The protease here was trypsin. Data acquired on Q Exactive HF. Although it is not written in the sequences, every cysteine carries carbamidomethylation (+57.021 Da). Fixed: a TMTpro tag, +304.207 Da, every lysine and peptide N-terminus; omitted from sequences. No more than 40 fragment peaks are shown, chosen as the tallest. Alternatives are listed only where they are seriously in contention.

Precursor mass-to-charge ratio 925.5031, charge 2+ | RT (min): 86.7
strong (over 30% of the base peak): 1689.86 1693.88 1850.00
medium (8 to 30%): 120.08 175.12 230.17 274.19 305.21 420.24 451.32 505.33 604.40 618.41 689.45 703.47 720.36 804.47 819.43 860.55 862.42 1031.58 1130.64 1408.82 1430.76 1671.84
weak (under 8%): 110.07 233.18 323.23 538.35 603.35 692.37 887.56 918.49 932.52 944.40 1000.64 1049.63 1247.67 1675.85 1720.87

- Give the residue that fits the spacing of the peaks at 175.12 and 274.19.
  Peak-to-peak difference 99.07; matches valine (V), residue mass 99.07.

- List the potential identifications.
  DNWVLSVEISEVR
P(correct): 0.99
Lower-ranked matches: nothing close

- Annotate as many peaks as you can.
  175.12 y1
274.19 y2
603.35 y5
918.49 y8
1031.58 y9
1130.64 y10
1430.76 y12
420.24 b1
720.36 b3
819.43 b4
932.52 b5
1247.67 b8
692.37 a3
1850.00 p
305.21 intact tag

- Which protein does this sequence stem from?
  Acyl-coenzyme A thioesterase 11 (Acot11, F1LX28), residues 403 to 415.

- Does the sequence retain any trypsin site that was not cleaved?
  No.

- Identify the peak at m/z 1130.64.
  The peak at m/z 1130.64 belongs to y10, i.e. the last 10 residues (VLSVEISEVR), charge 1+.